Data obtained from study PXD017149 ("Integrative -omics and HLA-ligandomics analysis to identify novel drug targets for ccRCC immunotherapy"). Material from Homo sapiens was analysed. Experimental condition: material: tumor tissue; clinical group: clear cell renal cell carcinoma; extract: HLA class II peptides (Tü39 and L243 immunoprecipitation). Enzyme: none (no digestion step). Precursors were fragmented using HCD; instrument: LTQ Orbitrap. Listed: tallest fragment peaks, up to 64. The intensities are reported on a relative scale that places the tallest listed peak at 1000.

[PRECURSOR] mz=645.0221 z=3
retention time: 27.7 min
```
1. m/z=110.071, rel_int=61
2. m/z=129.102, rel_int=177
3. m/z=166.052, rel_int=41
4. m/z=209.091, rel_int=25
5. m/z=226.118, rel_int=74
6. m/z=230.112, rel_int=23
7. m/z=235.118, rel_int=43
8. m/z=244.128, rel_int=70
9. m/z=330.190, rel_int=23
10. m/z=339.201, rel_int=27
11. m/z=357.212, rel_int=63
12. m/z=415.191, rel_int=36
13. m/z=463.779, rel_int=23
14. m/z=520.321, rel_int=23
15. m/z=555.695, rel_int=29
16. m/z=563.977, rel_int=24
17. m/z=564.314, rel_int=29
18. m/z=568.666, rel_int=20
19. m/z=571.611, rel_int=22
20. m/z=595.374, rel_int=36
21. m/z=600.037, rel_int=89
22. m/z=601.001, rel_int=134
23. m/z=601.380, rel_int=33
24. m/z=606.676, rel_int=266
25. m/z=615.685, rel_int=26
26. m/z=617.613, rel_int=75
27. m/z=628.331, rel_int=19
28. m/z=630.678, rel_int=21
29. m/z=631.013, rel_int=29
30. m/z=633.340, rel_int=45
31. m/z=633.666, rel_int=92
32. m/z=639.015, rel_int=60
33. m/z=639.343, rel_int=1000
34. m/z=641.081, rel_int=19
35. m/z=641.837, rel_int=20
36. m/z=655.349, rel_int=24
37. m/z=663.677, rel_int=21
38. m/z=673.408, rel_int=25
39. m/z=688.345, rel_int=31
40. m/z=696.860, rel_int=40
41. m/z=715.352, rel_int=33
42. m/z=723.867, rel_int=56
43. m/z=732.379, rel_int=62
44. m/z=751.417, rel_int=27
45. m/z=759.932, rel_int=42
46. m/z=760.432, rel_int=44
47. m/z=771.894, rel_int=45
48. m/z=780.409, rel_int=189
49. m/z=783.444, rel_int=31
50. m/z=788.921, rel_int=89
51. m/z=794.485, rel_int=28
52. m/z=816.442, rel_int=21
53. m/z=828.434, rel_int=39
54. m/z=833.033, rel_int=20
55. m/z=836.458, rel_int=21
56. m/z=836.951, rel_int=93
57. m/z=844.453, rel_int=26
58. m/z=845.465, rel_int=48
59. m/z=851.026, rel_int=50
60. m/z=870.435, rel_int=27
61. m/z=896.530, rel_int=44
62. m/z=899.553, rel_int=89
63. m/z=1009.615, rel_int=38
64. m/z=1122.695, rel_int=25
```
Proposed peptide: DKILAHSRIRGRDQGPN
Match probability: 0.90
Formula: C80H137N31O25 | Calculated monoisotopic mass: 1932.0402 Da | Cleavages seen: 8 of 16 | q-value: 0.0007 | Taxon: Homo sapiens
Fragment assignments: {"230.112": "y(2)", "415.191": "y(4)", "628.331": "y(11)++", "696.860": "y(12)++", "732.379": "y(13)++", "788.921": "y(14)++", "845.465": "y(15)++", "563.977": "y(15)+++", "606.676": "y(16)+++", "244.128": "b(2)", "357.212": "b(3)", "759.932": "b(13)++", "688.345": "y(12)-NH3++", "723.867": "y(13)-NH3++", "780.409": "y(14)-NH3++", "836.458": "y(15)-H2O++", "836.951": "y(15)-NH3++", "226.118": "b(2)-H2O", "339.201": "b(3)-H2O", "751.417": "b(13)-NH3++", "639.015": "parent-H2O+++", "639.343": "parent-NH3+++", "110.071": "imm H", "564.314": "y(15)+++ M+1", "760.432": "b(13)++ M+1"}
Probably co-isolated: HPLHSKIIIIKKGHAKD (3+, m/z 645.73): b(2) 235.118, y(6) 655.349, y(7) 783.444, y(8) 896.530, y(9) 1009.615, y(10) 1122.695